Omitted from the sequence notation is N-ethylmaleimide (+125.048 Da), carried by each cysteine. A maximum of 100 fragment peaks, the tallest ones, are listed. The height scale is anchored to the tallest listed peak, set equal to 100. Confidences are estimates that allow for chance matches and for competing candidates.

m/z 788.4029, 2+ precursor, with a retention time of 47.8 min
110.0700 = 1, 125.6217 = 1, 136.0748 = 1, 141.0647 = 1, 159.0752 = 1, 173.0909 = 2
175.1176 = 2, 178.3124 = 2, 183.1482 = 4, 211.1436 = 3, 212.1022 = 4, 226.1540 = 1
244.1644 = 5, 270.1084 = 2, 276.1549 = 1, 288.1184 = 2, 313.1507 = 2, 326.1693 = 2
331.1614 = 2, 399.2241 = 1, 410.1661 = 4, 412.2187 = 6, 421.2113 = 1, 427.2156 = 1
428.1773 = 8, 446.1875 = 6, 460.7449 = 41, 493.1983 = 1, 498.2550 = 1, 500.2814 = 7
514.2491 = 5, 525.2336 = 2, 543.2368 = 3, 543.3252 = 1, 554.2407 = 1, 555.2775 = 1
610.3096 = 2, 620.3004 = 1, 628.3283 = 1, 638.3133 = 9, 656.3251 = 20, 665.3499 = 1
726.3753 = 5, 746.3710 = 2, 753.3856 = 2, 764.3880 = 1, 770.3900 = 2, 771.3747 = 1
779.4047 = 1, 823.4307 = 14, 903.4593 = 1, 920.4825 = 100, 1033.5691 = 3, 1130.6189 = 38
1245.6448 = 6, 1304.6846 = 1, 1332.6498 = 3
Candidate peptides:
* GTATDPLPPPEPVER | 50%
* GTATDPIPPPEPVER | 50%
Observed mass: 1574.791 Da
Fragment assignments, assuming the first: y8 (920.4825), y8(2+) (460.7449), y10 (1130.6189), b7 (656.3251), y7 (823.4307), b7-H2O (638.3133), b5-H2O (428.1773), y4 (500.2814), y11 (1245.6448), b5 (446.1875), y7(2+) (412.2187), y6 (726.3753), b3-H2O (212.1022), internal-PL-CO (183.1482), y9 (1033.5691), internal-PL (211.1436), b6 (543.2368), b4-H2O (313.1507), y1 (175.1176), internal-ATD-H2O (270.1084), b6-H2O (525.2336), internal-ATD (288.1184), b4 (331.1614), internal-TA (173.0909), internal-DPL (326.1693), b2 (159.0752), y8-NH3 (903.4593), precursor-H2O(2+) (779.4047), a7 (628.3283), internal-TDPL (427.2156), b2-H2O (141.0647)

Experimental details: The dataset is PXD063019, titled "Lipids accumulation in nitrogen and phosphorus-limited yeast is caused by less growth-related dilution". Organisms in this study: Yarrowia lipolytica and Rhodotorula toruloides. Protease for the digest: trypsin. Peptides were fragmented with HCD.